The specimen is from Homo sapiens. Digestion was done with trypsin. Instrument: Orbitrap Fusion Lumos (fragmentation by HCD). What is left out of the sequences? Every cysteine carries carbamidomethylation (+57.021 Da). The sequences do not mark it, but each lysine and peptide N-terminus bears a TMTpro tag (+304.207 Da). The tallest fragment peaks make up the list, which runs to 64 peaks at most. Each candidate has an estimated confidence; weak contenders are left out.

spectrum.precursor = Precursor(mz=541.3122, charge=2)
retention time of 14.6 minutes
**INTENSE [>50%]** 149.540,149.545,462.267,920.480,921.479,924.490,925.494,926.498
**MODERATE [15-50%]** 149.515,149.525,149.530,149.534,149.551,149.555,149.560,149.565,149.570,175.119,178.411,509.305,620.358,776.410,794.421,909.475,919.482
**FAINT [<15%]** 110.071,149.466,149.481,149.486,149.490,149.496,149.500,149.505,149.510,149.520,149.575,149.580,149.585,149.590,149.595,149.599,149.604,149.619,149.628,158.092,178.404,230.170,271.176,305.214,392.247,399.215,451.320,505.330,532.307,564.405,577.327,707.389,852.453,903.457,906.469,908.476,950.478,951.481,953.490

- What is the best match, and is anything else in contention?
  1. SVESSLR | probable

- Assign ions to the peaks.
  y4 at 462.267, b3 at 620.358, y1 at 175.119, b5 at 794.421, b5-18 at 776.410, b4 at 707.389, y2-17 at 271.176, y1-17 at 158.092, prec-18(2+) at 532.307, b1 at 392.247, cleaved tag at 305.214

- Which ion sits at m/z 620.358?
  Ion b3 is the peak at m/z 620.358: the first 3 residues (SVE), charge 1+.